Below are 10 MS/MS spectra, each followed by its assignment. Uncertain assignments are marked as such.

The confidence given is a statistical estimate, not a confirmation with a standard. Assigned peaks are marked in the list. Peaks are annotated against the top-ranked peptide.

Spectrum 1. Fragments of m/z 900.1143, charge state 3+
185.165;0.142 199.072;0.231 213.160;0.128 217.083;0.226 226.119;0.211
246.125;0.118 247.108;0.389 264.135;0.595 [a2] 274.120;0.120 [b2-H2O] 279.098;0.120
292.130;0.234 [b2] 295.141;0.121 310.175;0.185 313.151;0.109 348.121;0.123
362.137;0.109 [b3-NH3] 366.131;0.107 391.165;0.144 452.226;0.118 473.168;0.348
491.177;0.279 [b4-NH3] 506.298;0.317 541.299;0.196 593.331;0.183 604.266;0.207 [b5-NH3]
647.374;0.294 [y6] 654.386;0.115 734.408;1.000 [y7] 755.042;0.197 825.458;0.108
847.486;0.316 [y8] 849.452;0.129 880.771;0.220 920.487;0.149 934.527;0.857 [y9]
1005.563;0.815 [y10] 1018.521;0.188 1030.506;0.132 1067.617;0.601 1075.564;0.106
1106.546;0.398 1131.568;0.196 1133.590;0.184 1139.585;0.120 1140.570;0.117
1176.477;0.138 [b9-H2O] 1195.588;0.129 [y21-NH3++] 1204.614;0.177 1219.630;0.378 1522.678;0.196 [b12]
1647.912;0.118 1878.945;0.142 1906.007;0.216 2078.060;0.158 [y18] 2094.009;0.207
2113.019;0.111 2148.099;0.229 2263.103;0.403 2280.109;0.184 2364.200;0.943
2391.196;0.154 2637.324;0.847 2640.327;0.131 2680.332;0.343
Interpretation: QYSELEEEWKAEK(carb)ASLSGTQTIK
Est. probability: 0.40
Alternative assignments: something unlisted (0.60)

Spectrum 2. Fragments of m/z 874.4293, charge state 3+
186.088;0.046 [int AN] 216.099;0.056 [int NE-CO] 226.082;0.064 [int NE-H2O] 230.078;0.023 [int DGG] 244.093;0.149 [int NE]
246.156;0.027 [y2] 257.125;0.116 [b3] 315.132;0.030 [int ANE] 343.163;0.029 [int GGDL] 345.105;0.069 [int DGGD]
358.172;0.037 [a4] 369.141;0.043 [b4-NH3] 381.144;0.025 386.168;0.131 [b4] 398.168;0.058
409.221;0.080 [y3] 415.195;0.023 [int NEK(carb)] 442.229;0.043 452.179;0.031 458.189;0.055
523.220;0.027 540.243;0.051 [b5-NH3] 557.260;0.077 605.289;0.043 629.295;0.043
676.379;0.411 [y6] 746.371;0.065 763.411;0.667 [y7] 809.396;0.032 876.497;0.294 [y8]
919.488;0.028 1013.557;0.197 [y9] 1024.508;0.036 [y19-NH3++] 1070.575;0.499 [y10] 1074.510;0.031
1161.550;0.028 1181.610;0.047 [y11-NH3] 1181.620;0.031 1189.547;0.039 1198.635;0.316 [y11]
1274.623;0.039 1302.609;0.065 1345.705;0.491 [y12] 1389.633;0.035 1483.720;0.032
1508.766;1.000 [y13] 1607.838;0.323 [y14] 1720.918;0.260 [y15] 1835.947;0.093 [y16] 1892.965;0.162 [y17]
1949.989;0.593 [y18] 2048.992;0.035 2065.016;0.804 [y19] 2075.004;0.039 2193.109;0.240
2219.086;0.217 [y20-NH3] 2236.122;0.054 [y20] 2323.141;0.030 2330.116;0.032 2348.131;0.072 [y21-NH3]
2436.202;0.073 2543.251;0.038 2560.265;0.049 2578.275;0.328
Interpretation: AANEK(carb)DGGDLVYFQGHISPGIYAR
Est. probability: 0.90

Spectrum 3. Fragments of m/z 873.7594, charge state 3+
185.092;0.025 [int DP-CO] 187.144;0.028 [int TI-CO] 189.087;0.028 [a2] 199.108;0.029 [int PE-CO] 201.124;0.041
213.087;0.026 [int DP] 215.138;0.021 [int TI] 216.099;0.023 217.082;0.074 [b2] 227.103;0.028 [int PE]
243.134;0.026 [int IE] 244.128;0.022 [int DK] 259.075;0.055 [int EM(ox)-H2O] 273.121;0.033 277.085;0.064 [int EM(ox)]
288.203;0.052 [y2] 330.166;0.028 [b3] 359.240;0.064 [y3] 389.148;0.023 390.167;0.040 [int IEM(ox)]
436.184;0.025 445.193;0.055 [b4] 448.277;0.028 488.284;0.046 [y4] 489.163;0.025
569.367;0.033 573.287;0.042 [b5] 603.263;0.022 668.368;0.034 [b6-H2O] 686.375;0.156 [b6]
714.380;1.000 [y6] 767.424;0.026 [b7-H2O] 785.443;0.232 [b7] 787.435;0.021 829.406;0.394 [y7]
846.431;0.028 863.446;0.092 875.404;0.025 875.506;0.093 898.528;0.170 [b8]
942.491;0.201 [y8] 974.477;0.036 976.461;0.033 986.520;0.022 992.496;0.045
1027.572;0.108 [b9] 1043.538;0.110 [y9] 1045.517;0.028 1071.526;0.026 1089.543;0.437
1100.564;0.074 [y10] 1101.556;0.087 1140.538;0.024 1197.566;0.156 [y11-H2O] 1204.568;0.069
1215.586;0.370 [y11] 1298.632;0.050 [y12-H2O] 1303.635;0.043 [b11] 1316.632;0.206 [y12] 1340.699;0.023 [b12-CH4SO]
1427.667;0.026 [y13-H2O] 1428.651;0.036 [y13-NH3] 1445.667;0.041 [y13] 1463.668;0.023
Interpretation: TDLDKLVIEM(ox)ETN(deam)GTIDPEEAIR
Est. probability: 0.98

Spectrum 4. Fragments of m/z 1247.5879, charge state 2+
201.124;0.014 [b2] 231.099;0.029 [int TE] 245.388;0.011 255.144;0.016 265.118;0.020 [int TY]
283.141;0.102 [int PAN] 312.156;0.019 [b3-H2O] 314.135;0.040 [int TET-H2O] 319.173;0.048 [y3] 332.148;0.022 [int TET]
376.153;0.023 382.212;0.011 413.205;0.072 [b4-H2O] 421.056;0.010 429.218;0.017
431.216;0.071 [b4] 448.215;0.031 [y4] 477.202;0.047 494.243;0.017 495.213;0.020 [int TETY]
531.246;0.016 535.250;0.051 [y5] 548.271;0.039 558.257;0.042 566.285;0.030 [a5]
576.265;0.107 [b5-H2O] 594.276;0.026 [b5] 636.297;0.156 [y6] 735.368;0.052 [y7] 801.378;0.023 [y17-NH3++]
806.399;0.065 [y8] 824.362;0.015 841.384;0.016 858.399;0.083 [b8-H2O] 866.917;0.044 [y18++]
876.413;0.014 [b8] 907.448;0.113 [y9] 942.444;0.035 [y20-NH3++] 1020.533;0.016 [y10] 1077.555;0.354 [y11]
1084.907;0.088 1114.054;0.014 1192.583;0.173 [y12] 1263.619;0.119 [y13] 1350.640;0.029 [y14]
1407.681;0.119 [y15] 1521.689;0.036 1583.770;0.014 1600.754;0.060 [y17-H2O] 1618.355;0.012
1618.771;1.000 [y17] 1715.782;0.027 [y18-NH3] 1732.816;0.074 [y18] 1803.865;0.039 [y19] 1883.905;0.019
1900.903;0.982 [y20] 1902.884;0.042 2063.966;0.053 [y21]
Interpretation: VTETYPANPNGSAN(deam)GITAVTSESGR
Est. probability: 0.99

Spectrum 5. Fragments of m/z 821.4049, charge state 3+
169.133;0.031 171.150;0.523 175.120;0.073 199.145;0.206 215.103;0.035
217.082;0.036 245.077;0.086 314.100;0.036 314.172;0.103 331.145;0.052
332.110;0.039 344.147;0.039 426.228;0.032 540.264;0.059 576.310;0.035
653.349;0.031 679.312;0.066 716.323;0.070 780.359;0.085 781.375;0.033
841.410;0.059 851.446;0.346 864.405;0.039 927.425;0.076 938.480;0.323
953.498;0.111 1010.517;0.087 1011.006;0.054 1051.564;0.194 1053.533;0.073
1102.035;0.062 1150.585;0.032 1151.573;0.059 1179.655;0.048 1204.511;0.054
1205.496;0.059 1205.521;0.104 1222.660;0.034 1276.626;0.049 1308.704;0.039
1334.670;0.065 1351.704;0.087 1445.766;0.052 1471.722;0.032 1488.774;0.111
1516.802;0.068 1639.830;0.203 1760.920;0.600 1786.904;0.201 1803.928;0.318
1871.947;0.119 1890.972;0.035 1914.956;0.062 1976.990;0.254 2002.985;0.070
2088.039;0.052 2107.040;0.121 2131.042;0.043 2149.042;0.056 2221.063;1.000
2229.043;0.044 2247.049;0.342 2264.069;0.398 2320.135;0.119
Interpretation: not identified

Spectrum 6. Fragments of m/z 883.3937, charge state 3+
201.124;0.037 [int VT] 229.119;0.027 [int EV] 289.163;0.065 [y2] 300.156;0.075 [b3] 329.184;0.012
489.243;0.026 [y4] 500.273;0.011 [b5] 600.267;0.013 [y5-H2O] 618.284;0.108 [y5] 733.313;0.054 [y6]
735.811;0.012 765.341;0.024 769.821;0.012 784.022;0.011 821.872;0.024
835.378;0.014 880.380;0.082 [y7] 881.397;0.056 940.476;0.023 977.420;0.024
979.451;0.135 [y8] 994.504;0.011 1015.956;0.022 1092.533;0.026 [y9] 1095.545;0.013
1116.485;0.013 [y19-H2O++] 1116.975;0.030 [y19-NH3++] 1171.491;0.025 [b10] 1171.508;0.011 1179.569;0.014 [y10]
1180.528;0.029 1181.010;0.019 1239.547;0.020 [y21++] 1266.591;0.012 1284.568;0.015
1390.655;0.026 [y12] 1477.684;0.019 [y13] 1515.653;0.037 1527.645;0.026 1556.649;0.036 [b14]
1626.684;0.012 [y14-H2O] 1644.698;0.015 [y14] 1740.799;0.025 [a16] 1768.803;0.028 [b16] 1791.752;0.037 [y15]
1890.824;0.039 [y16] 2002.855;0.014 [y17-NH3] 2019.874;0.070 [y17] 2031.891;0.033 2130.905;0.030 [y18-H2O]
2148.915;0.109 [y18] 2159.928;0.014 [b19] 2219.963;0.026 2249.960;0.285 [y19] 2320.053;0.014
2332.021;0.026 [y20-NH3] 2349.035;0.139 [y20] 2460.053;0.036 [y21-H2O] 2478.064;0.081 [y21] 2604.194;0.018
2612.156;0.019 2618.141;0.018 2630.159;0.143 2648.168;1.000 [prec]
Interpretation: GLEVTEEVFESPNSIVFDEAENR with a calcium ion in place of two protons (+37.947 Da) (unlocalised)
Est. probability: 0.90

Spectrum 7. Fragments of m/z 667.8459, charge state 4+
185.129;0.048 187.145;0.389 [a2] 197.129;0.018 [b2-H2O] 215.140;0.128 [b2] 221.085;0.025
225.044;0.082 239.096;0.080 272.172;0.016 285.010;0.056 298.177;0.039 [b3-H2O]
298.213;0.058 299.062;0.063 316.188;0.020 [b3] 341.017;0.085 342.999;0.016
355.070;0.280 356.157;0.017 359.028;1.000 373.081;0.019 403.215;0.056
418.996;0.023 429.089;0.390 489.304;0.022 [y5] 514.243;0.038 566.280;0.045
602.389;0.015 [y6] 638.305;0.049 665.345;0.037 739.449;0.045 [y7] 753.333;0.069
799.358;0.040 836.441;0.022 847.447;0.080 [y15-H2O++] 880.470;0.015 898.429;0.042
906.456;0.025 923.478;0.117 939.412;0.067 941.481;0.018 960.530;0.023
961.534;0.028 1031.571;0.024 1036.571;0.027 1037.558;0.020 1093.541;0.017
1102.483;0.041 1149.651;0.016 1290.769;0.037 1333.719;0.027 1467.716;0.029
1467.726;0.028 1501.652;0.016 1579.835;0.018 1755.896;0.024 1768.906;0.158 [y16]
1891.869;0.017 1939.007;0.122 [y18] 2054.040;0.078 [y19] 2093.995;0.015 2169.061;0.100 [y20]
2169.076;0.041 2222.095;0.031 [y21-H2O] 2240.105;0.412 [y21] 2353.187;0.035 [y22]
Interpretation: TLTIADN(deam)GIGMNRDEVIDHLGTIAK
Est. probability: 0.85
Alternative assignments: something unlisted (0.15)

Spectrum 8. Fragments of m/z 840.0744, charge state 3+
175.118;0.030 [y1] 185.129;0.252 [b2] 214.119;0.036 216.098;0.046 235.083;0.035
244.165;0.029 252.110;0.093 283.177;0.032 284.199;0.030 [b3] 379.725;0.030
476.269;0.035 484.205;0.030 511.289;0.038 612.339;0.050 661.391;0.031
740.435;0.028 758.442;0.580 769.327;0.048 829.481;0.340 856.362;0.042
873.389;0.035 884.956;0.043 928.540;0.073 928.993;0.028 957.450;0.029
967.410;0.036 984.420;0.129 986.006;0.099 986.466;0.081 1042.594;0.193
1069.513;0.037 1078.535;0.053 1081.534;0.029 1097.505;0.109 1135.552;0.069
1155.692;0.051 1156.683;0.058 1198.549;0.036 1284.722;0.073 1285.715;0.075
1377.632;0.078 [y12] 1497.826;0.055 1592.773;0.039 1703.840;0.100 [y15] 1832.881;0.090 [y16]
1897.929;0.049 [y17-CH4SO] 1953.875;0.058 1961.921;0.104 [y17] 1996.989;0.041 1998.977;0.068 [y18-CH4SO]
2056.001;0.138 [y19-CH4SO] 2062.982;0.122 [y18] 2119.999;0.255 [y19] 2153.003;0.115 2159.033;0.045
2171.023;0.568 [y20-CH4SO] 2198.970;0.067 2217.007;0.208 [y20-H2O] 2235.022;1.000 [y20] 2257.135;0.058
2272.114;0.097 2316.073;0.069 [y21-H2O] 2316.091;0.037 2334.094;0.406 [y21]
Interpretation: ALVN(deam)GTEEGRIPEGESM(ox)QELSVR
Est. probability: 0.70
Alternative assignments: something unlisted (0.30)

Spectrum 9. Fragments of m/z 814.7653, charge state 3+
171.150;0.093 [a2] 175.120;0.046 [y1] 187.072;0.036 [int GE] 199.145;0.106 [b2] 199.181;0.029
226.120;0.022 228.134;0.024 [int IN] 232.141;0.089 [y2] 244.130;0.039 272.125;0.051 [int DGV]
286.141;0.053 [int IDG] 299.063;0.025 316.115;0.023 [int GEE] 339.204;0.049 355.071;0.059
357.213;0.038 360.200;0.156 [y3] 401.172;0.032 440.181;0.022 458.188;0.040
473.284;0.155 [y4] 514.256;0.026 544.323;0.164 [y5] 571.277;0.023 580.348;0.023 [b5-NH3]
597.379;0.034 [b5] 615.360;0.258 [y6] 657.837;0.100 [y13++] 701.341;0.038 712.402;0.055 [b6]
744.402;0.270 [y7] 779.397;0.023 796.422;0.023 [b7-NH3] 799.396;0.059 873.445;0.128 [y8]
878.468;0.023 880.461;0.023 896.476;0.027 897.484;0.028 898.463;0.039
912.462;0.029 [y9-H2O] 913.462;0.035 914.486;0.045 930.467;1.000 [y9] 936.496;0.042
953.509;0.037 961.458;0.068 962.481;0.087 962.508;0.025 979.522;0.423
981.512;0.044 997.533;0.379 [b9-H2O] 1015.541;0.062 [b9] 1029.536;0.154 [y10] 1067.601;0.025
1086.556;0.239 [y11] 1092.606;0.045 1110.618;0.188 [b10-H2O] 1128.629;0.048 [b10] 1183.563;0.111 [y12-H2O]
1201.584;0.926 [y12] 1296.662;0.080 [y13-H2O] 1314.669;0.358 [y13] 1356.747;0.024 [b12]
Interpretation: VVINK(carb)DTTTIIDGVGEEAAIQGR
Est. probability: 0.90

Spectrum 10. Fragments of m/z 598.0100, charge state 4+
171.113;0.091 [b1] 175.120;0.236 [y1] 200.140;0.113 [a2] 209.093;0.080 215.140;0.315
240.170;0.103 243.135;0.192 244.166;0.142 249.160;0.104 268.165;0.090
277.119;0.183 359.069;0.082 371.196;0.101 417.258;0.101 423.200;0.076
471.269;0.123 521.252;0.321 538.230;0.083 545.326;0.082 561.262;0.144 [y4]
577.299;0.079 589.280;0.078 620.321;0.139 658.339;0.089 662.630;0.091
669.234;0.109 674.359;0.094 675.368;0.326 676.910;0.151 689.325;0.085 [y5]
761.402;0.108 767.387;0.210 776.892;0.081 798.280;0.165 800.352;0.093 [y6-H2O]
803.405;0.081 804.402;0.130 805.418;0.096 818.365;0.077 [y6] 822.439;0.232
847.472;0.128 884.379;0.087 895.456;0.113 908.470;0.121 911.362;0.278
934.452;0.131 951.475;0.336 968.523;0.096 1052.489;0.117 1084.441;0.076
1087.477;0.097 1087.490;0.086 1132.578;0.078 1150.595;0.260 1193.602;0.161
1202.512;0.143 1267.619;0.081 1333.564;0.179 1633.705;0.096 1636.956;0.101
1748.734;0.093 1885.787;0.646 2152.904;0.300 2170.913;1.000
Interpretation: (cam)-IGEVHDGAATMDWMEQEQER
Est. probability: 0.10
Alternative assignments: IGEVH(cam)DGAATMDWMEQEQER (0.05); IGEVHDGAATMDWM(cam)EQEQER (0.05); IGEVHDGAATM(cam)DWMEQEQER (0.05); something unlisted (0.75)
The doubt is over which residue is modified.

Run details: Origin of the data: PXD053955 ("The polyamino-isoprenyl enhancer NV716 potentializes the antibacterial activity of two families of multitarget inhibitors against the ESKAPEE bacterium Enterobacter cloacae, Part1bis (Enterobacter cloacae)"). The sample derives from Enterobacter cloacae. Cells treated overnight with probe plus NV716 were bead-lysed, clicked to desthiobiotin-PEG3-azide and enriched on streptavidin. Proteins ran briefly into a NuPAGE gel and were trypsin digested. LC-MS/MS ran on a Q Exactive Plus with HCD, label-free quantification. The digest was prepared with trypsin. Instrument: Q Exactive Plus. Fragment peaks have been charge-reduced to 1+ wherever their charge could be determined.